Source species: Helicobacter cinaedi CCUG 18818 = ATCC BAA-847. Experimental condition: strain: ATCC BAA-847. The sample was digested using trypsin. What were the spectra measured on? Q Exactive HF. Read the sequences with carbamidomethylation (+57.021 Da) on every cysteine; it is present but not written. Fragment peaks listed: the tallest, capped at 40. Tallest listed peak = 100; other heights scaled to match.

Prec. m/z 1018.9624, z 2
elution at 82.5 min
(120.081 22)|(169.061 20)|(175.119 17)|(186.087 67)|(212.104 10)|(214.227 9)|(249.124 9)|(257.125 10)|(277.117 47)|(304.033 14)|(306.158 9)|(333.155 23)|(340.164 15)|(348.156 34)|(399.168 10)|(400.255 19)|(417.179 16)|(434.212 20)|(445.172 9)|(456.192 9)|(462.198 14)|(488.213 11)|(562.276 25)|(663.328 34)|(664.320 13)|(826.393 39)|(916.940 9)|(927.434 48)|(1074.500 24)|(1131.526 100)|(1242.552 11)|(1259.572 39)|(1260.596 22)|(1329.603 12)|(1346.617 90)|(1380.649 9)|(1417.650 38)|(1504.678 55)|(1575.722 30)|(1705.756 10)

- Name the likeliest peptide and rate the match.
  GQFEASASQGFTYTQQMR
Confidence: very strong

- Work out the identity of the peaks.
  120.081 is imm. F; 169.061 is b(2)-NH3; 175.119 is y(1); 186.087 is b(2); 249.124 is int. FT; 257.125 is int. QQ; 277.117 is int. FE; 306.158 is y(2); 333.155 is b(3); 348.156 is int. FEA; 434.212 is y(3); 445.172 is b(4)-NH3; 462.198 is b(4); 562.276 is y(4); 663.328 is y(5); 826.393 is y(6); 927.434 is y(7); 1074.500 is y(8); 1131.526 is y(9); 1242.552 is y(10)-NH3; 1259.572 is y(10); 1329.603 is y(11)-NH3; 1346.617 is y(11); 1417.650 is y(12); 1504.678 is y(13); 1575.722 is y(14)